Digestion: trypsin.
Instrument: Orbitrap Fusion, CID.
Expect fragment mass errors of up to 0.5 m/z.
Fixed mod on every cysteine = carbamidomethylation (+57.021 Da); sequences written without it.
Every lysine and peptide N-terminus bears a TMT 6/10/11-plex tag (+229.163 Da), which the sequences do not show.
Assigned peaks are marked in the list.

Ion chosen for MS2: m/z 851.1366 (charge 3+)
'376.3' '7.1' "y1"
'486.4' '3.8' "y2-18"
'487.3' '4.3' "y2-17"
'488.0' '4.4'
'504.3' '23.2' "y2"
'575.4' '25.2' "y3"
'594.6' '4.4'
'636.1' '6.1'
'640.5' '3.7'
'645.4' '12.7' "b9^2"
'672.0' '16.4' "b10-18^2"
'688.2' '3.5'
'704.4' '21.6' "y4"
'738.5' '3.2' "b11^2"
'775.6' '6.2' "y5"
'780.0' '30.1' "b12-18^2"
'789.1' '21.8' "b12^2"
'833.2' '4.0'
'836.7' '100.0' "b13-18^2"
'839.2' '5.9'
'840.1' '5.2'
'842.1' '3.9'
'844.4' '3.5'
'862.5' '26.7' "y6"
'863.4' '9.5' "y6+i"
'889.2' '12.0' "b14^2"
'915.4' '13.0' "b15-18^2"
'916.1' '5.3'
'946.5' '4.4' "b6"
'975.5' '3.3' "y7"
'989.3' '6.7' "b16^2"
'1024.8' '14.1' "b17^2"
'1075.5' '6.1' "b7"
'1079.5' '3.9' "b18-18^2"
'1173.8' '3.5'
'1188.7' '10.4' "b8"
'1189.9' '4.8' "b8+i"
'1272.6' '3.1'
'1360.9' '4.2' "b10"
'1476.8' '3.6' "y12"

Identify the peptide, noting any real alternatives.
* VLEEFVELTADTISAEAQK (0.99)

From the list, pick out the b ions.
b6, b7, b8, b9, b10, b11, b12, b14, b16 and b17.